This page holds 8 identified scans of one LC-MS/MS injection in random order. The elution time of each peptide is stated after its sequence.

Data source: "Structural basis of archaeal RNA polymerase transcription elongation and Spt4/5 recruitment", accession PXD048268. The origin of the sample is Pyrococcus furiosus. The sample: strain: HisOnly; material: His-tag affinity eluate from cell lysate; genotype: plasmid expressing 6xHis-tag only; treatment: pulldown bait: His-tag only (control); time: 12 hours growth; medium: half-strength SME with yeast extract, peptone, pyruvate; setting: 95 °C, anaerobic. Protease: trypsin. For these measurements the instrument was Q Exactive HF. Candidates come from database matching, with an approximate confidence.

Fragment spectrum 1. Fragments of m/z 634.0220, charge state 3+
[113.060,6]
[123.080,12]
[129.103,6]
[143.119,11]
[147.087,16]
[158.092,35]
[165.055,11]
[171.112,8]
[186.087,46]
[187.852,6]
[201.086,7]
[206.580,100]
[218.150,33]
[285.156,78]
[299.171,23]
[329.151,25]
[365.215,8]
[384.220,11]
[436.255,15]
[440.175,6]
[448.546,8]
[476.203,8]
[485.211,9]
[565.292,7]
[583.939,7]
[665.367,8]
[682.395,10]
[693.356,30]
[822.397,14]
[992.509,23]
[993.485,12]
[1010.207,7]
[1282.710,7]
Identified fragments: 218.15 [y2+ +AK], 365.22 [y3+ +F], 436.26 [y4+ +A], 565.29 [y5+ +E], 693.36 [y7+ +GA], 822.40 [y8+ +E], 992.51 [y10+ +GL], 186.09 [b2+ +NA], 285.16 [b3+ +V], 384.22 [b4+ +V], 682.40 [b8+], 129.10 [y1-H2O+], 665.37 [b8-NH3+], 158.09 [a2+], 143.12 [AV-CO internal], 171.11 [AV internal], 201.09 [AE internal], 299.17 [IGAG internal]
Proposed peptides:
#1 NAVVIGAGLIGLEGAEAFAK (prob. 99%)
RT: 50.9 min

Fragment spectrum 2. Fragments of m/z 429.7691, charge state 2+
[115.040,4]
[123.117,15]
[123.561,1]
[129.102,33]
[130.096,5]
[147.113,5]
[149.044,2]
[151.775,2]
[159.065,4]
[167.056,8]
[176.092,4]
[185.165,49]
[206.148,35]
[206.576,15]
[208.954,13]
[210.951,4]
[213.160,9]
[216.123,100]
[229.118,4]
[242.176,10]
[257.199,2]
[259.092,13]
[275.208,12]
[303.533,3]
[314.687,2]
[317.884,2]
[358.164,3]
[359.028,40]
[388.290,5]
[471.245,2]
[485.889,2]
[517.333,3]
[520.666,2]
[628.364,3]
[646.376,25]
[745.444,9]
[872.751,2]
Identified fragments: 147.11 [y1+ +K], 275.21 [y2+ +K], 388.29 [y3+ +I], 517.33 [y4+ +E], 646.38 [y5+ +E], 745.44 [y6+ +V], 213.16 [b2+ +LV], 471.25 [b4+ +EE], 129.10 [y1-H2O+], 257.20 [y2-H2O+], 628.36 [y5-H2O+], 314.69 [y5-H2O++], 185.17 [a2+], 358.16 [VEE internal]
Proposed peptides:
#1 LVEEIKK (prob. 98%)
RT: 15.7 min

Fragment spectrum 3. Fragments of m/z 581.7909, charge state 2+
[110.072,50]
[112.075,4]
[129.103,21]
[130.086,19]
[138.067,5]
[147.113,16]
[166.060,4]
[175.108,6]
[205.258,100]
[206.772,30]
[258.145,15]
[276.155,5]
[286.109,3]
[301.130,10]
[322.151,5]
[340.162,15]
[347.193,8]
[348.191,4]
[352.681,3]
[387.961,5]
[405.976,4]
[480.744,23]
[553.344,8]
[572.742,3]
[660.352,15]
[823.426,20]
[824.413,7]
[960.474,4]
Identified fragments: 147.11 [y1+ +K], 276.16 [y2+ +E], 347.19 [y3+ +A], 660.35 [y6+ +ALE], 823.43 [y7+ +Y], 960.47 [y8+ +H], 480.74 [y8++], 340.16 [b3+ +TTH], 129.10 [y1-H2O+], 130.09 [y1-NH3+], 258.15 [y2-H2O+], 322.15 [b3-H2O+], 175.11 [a2+], 301.13 [HY internal], 348.19 [YAL internal], 110.07 [immonium H]
Proposed peptides:
#1 TTHYALEAEK (prob. 99%)
RT: 17.3 min

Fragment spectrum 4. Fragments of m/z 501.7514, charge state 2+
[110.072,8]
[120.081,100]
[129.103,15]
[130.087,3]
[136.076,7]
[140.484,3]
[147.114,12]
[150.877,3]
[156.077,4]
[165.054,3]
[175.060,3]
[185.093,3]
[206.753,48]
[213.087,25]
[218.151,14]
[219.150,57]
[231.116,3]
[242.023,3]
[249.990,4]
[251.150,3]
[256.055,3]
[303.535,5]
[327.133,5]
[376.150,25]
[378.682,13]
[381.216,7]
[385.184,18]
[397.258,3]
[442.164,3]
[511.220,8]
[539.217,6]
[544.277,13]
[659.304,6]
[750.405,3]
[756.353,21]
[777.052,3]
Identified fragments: 147.11 [y1+ +K], 218.15 [y2+ +A], 381.22 [y3+ +Y], 544.28 [y4+ +Y], 659.30 [y5+ +D], 756.35 [y6+ +P], 378.68 [y6++], 129.10 [y1-H2O+], 130.09 [y1-NH3+], 219.15 [a2+], 185.09 [PD-CO internal], 213.09 [PD internal], 327.13 [YY internal], 376.15 [PDY internal], 442.16 [DYY internal], 539.22 [PDYY internal], 120.08 [immonium F], 136.08 [immonium Y]
Proposed peptides:
#1 FVPDYYAK (prob. 99%)
RT: 26.2 min

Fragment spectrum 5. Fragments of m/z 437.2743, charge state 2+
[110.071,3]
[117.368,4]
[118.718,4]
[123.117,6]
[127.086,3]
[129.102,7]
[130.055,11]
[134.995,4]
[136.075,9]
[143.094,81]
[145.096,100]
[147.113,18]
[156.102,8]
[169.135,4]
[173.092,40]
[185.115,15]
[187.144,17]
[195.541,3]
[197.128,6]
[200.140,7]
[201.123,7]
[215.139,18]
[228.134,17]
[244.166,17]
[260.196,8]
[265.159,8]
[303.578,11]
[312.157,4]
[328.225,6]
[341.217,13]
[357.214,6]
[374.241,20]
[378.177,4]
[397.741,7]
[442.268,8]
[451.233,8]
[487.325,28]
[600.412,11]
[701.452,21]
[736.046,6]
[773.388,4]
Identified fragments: 147.11 [y1+ +K], 260.20 [y2+ +I], 374.24 [y3+ +N], 487.33 [y4+ +L], 244.17 [y4++], 600.41 [y5+ +L], 701.45 [y6+ +T], 173.09 [b2+ +TA], 129.10 [y1-H2O+], 357.21 [y3-NH3+], 145.10 [a2+], 187.14 [TL-CO internal], 197.13 [TL-H2O internal], 200.14 [LN-CO internal], 215.14 [TL internal], 228.13 [LN internal], 328.23 [TLL internal], 341.22 [LLN internal], 442.27 [TLLN internal]
Proposed peptides:
#1 TATLLNIK (prob. 99%)
RT: 30.9 min

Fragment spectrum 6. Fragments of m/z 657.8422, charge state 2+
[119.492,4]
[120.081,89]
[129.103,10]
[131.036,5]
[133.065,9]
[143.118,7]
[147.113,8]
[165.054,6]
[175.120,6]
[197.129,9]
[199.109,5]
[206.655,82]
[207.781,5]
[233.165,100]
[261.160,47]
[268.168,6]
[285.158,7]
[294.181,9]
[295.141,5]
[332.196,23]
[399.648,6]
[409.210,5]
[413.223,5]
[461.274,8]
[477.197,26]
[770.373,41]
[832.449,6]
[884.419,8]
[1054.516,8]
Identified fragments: 147.11 [y1+ +K], 294.18 [y2+ +F], 409.21 [y3+ +D], 770.37 [y6+ +PTY], 884.42 [y7+ +N], 1054.52 [y9+ +AV], 261.16 [b2+ +FI], 332.20 [b3+ +A], 129.10 [y1-H2O+], 233.17 [a2+], 199.11 [PT internal], 285.16 [AVN internal], 477.20 [PTYD internal], 120.08 [immonium F]
Proposed peptides:
#1 FIAVNPTYDFK (prob. 99%)
RT: 37.6 min

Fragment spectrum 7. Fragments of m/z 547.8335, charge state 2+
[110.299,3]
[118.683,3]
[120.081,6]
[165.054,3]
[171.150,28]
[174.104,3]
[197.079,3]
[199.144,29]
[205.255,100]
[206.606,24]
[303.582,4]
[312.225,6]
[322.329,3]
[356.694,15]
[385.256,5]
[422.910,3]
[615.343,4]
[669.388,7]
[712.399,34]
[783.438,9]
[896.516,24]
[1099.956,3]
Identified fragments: 385.26 [y3+ +PIR], 615.34 [y5+ +TE], 712.40 [y6+ +P], 783.44 [y7+ +A], 896.52 [y8+ +L], 199.14 [b2+ +VV], 312.23 [b3+ +L], 171.15 [a2+]
Proposed peptides:
#1 VVLAPTEPIR (prob. 99%)
RT: 30.4 min

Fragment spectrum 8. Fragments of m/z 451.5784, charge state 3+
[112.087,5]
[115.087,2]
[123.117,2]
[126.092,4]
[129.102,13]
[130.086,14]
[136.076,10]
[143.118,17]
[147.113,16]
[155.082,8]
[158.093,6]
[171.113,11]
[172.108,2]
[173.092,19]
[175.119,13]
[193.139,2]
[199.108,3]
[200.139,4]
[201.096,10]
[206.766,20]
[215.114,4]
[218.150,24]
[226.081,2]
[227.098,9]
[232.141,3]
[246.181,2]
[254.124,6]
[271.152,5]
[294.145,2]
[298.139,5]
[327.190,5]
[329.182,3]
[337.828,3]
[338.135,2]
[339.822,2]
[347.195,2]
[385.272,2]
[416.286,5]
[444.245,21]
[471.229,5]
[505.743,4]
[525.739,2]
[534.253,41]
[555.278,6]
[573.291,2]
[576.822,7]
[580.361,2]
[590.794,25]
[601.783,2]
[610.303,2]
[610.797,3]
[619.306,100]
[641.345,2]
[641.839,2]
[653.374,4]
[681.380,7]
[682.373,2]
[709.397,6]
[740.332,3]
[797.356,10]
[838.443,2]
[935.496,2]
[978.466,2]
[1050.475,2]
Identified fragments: 147.11 [y1+ +K], 218.15 [y2+ +A], 347.20 [y3+ +E], 444.25 [y4+ +P], 573.29 [y5+ +E], 576.82 [y10++], 641.35 [y11++ +E], 471.23 [b4+], 129.10 [y1-H2O+], 130.09 [y1-NH3+], 200.14 [y2-H2O+], 329.18 [y3-H2O+], 555.28 [y5-H2O+], 173.09 [a2+], 298.14 [PEA internal], 112.09 [immonium R-NH3]
Proposed peptides:
#1 AENRPLVEPEAK (prob. 99%)
RT: 18.1 min